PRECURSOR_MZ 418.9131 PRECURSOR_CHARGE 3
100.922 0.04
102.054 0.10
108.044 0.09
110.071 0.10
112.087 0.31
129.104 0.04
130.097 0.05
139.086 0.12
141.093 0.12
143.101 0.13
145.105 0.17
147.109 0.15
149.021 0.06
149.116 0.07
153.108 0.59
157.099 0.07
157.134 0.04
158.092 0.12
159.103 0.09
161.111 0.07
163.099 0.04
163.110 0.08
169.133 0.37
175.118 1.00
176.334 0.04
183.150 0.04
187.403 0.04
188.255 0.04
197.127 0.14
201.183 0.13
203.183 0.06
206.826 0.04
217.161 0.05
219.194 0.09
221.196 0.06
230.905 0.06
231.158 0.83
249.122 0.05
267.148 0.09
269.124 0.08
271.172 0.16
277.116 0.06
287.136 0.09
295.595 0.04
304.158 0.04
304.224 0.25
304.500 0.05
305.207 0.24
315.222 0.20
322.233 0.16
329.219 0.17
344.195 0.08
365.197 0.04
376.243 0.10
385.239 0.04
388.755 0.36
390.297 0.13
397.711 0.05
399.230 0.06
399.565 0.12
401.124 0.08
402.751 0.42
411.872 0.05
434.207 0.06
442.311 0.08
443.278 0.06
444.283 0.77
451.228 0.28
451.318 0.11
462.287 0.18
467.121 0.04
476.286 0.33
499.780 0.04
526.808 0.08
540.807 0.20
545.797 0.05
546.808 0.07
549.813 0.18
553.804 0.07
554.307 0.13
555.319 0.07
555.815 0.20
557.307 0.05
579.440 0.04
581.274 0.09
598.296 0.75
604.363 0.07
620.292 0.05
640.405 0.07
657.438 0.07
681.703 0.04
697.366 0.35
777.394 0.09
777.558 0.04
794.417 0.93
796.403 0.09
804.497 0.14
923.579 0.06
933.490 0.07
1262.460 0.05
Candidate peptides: {"[iTRAQ8plex]-RPVFFER": "99%"}
Calculated mass: 1253.7187 Da; Mass error: -1.0 ppm; Observed mass: 1253.717 Da
Peaks accounted for: y1 = 175.118; y6 = 794.417; b1++ = 231.158; y4 = 598.296; b4++ = 402.751; int PV-CO = 169.133; y5 = 697.366; b5++ = 476.286; immonium R-NH3 = 112.087; y3 = 451.228; cleaved tag = 305.207; b6++ = 540.807; b3++ = 329.219; b2-NH3++ = 271.172; int PV = 197.127; b4 = 804.497; y1-NH3 = 158.092; immonium E = 102.054; y2-NH3 = 287.136; y4-NH3 = 581.274; y6-NH3 = 777.394; int PVF = 344.195; b3 = 657.438; b3-NH3 = 640.405; int FE = 277.116; y3-NH3 = 434.207; y6++ = 397.711; int FE-CO = 249.122; y2 = 304.158

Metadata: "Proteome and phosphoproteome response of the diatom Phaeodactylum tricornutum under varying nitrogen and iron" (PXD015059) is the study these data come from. Taxon: Phaeodactylum tricornutum. Experimental condition: material: cells; fraction: fraction 2. Instrument: LTQ Orbitrap Velos.